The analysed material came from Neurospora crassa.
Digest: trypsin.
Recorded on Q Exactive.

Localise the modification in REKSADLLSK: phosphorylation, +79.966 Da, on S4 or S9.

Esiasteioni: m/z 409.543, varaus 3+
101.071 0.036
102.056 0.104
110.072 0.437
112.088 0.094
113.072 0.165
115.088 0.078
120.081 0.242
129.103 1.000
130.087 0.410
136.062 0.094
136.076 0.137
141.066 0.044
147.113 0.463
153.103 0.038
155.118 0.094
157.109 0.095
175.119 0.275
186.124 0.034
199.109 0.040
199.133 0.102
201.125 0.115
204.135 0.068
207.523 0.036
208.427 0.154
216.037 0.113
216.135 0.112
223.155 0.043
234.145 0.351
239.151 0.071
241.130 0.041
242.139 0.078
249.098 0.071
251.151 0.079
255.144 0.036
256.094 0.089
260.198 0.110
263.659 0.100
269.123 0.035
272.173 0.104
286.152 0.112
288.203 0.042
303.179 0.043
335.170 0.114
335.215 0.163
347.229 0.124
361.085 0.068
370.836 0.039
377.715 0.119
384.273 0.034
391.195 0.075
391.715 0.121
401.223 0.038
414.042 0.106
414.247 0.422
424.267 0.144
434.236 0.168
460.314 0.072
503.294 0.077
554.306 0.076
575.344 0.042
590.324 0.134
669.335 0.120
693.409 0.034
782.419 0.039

The modified residue is S4: REKS[Phospho]ADLLSK. The modification must be on S4, not on S9, to fit y2 at 234.145, y3 at 347.229 and y4 at 460.314.

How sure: confident
Assigned peaks: 147.113 is y1; 234.145 is y2; 347.229 is y3; 460.314 is y4; 575.344 is y5; 286.152 is b2; 414.247 is b3; 129.103 is y1-H2O; 130.087 is y1-NH3; 216.135 is y2-H2O; 269.123 is b2-NH3; 242.139 is b4-H3PO4^2; 554.306 is b5-H3PO4; 669.335 is b6-H3PO4; 335.170 is b6-H3PO4^2; 782.419 is b7-H3PO4; 391.715 is b7-H3PO4^2; 102.056 is immonium E; 112.088 is immonium R-NH3